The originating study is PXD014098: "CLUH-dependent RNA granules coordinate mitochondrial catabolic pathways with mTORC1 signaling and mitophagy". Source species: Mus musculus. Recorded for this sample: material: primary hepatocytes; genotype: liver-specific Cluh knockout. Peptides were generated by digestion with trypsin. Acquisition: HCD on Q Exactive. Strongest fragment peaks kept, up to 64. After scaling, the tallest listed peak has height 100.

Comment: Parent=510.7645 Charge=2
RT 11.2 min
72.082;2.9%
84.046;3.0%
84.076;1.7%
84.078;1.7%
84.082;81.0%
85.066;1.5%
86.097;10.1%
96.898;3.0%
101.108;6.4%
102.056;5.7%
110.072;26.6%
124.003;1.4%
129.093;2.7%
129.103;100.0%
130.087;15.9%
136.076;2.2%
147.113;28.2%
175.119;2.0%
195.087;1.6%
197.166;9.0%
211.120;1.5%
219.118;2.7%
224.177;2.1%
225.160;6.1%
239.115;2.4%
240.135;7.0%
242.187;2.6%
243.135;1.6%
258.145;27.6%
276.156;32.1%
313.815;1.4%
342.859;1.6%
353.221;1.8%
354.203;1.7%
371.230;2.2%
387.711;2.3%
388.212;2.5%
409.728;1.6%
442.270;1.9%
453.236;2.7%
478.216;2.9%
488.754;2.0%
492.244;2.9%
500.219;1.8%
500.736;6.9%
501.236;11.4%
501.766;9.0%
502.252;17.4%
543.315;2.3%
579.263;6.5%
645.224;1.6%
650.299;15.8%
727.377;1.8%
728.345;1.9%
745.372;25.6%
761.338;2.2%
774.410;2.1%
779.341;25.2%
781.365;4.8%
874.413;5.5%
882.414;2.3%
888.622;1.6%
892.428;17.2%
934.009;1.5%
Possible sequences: {"KLEATSDEK": 0.99}
Modifications: none
Theoretical neutral mass: 1019.5135 Da
Species: Mus musculus
Annotation: [(129.103, "y1-H2O"), (84.082, "imm. K-NH3"), (276.156, "y2"), (147.113, "y1"), (258.145, "y2-H2O"), (745.372, "b7"), (779.341, "y7"), (502.252, "precursor-NH3 2+"), (892.428, "y8"), (130.087, "y1-NH3"), (650.299, "y6"), (86.097, "imm. L/I"), (579.263, "y5"), (101.108, "a1"), (225.160, "b2-NH3"), (102.056, "imm. E"), (874.413, "b8"), (84.046, "imm. E-H2O"), (478.216, "y4"), (242.187, "b2"), (543.315, "b5"), (761.338, "y7-H2O"), (371.230, "b3"), (224.177, "b2-H2O"), (442.270, "b4"), (728.345, "b7-NH3"), (353.221, "b3-H2O"), (354.203, "b3-NH3"), (243.135, "internal LE")]